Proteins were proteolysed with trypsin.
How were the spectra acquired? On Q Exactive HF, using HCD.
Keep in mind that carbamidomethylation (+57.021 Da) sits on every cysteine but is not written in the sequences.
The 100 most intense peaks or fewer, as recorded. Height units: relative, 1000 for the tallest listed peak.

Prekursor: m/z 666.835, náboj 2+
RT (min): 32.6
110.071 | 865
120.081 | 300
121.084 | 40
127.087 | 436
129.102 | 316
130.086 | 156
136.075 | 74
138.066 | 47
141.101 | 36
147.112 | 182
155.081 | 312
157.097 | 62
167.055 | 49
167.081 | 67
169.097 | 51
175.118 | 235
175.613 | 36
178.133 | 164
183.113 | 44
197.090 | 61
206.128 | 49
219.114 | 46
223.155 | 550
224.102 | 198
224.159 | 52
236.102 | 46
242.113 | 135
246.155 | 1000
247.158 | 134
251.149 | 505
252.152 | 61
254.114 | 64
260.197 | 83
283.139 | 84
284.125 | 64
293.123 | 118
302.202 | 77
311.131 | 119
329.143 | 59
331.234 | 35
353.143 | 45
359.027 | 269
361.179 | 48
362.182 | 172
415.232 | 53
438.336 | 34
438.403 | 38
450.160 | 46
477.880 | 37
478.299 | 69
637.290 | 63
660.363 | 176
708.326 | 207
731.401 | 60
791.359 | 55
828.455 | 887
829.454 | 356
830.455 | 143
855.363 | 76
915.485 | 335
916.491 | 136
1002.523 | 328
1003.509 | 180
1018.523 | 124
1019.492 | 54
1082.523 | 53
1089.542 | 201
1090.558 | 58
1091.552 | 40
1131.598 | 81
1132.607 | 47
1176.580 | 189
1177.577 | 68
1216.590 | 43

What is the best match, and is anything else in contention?
1) HLEEQAM(+15.99)FALK (confidence 99%)

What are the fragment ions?
y1 = 147.112 | y2 = 260.197 | y3 = 331.234 | y4 = 478.299 | y9 = 1082.523 | b2 = 251.149 | b5 = 637.290 | b6 = 708.326 | b7 = 855.363 | y1-H2O = 129.102 | y1-NH3 = 130.086 | y9-CH4SO = 1018.523 | y10-CH4SO = 1131.598 | b3-H2O = 362.182 | b7-CH4SO = 791.359 | a2 = 223.155 | internal-EQA-H2O = 311.131 | internal-EQA = 329.143 | imm H = 110.071 | imm F = 120.081 | imm F isotope = 121.084 | a2 isotope = 224.159 | b2 isotope = 252.152 | y10-CH4SO isotope = 1132.607

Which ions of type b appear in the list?
b2, b5, b6 and b7.

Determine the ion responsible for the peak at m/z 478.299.
The peak at m/z 478.299 comes from y4, that is, the last 4 residues (FALK), charge 1+.

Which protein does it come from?
Uncharacterized protein (PTTT1_LOCUS42986, A0A8J9TBC5), residues 63 to 73.

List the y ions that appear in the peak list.
y1, y2, y3, y4 and y9.